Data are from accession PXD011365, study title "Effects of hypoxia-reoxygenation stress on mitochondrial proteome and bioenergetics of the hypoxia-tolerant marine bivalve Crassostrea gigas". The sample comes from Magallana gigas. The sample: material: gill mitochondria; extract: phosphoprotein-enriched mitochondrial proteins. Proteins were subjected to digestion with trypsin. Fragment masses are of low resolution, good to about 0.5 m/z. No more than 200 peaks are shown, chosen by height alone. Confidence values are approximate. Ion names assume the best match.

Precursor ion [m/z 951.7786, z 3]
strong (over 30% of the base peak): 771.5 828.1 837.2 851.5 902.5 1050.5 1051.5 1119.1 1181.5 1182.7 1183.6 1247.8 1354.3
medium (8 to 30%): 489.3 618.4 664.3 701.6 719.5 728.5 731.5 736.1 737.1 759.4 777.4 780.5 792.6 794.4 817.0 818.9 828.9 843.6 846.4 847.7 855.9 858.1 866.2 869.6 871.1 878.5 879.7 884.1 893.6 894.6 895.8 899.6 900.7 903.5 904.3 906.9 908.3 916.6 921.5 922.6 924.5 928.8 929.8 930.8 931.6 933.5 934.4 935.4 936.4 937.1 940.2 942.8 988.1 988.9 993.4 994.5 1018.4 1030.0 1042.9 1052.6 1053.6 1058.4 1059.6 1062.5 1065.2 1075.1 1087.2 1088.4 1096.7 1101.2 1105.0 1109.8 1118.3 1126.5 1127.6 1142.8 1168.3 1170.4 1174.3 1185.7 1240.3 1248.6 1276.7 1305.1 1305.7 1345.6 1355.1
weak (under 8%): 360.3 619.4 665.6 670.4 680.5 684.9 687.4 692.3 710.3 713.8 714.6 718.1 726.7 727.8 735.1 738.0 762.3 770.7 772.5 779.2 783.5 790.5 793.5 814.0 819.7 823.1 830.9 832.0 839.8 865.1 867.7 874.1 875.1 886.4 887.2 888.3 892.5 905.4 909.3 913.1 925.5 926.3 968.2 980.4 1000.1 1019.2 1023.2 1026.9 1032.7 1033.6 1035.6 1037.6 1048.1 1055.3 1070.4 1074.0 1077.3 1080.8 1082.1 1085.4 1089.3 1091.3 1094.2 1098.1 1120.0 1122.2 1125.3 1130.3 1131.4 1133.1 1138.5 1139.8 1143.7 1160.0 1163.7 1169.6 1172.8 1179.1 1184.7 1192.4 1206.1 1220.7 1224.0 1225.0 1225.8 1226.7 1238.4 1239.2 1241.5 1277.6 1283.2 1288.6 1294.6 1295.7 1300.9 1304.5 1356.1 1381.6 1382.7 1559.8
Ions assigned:
360.3 y3
489.3 y4
618.4 y5
731.5 y6
878.5 y7
993.4 y8
1050.5 y9
1181.5 y10
1294.6 y11
1381.6 y12
847.7 y15^2
1059.6 b9
1288.6 b11
737.1 b13^2
1559.8 b14
780.5 b14^2
837.2 b15^2
902.5 b16^2
930.8 b17^2
1247.8 b22^2
1354.3 b24^2
771.5 b14-H2O^2
828.1 b15-H2O^2
619.4 y5 13C
879.7 y7 13C
994.5 y8 13C
1051.5 y9 13C
1182.7 y10 13C
1382.7 y12 13C
Best match: DDPDDRPTFTQLASIMGDFLEENVK [99%]
PTMs: none | Molecular formula: C123H189N31O45S | Theoretical neutral mass: 2852.3175 Da | Error: -1.2 ppm | Backbone bonds with an ion: 14 of 24 | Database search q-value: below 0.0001 | Observed mass: 2852.314 Da | Order not fixed by the main ion series: D1-F9, L12-A13, N23-V24